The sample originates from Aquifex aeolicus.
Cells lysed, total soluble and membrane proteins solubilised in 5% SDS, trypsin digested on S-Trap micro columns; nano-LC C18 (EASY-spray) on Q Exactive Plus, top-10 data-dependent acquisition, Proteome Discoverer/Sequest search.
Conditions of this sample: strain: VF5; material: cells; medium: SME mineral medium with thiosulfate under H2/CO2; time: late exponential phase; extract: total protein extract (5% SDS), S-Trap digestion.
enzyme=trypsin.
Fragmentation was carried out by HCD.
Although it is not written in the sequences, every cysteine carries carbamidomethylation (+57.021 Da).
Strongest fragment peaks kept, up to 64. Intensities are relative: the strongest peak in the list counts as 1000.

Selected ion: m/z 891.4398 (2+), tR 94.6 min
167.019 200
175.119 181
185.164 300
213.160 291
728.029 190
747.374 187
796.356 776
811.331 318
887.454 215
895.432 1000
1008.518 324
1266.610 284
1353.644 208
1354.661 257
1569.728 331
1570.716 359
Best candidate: VISESGSNIVSSMTNTR (90%)
Modified residues: none | Monoisotopic mass: 1780.8625 Da | Explained intensity: 72% | Backbone bonds with an ion: 7 of 16 | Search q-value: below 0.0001 | Taxon: Aquifex aeolicus | Observed mass: 1780.865 Da | Order not fixed by the main ion series: V1-I2, S3-E4, G6-N8, S11-T16
Peaks accounted for: y1 175.119; a2 185.164; b2 213.160; y7 796.356; b9 887.454; y8 895.432; y9 1008.518; y12 1266.610; y13 1353.644; y15 1569.728